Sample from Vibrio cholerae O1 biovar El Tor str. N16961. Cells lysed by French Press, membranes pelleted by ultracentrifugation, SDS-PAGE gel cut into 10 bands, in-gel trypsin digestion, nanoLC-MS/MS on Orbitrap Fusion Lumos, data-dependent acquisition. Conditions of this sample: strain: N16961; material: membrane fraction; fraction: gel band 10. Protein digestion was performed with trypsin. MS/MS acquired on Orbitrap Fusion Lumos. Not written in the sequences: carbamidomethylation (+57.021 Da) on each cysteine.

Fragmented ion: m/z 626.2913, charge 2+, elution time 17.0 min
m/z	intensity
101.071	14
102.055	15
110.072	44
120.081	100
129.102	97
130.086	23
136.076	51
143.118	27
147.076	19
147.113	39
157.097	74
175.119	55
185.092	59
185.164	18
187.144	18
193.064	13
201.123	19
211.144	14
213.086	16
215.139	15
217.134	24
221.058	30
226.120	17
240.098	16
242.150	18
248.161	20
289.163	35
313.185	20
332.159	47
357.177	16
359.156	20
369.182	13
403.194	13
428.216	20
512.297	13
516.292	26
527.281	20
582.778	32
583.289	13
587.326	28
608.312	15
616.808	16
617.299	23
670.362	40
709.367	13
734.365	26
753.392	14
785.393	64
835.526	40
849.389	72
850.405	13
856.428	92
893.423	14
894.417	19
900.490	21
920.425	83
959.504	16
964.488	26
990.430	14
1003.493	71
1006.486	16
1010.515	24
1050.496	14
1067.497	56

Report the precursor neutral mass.
1250.568 Da. Working: subtract the proton mass 1.00728 from the m/z, then multiply by 2.

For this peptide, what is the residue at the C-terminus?
Arginine (R)

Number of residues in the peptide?
12 residues.

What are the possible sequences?
SPFADM[Oxidation]ANIGGR - 0.99

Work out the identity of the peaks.
120.081 imm F, 856.428 y9-CH4SO, 920.425 y9, 157.097 a2, 849.389 y8, 1003.493 y10-CH4SO, 785.393 y8-CH4SO, 185.092 b2, 1067.497 y10, 175.119 y1, 332.159 b3, 670.362 y7-CH4SO, 289.163 y3, 582.778 y11(2+), 587.326 y6, 734.365 y7, 516.292 y5, 403.194 b4

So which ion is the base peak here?
m/z: 120.081 | Ion: imm F | Description: the immonium ion of phenylalanine

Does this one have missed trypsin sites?
It has none.

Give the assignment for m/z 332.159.
What appears at m/z 332.159 is b3, namely the first 3 residues (SPF), charge 1+.